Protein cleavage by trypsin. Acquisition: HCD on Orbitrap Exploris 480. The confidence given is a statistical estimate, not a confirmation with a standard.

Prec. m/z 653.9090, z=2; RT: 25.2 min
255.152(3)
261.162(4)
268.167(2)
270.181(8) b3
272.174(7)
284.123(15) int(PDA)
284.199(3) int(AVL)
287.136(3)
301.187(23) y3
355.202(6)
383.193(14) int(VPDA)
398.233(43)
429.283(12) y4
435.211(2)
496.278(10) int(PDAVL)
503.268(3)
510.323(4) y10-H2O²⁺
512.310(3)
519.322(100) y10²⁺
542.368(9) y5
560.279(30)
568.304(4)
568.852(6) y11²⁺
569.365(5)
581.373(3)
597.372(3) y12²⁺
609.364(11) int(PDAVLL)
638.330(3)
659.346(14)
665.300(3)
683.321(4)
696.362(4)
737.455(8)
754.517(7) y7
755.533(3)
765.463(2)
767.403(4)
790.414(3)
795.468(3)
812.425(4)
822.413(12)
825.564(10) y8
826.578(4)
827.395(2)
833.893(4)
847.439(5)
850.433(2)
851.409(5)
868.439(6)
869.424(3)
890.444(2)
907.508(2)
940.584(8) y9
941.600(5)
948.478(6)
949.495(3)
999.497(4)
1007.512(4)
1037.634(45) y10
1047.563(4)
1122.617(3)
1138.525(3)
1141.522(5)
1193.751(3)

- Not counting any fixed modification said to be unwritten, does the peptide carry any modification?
  No.

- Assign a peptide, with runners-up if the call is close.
  IGVPDAVLLKPGK, confident, 99%

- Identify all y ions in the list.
  y3, y4, y5, y7, y8, y9, y10, y11 and y12.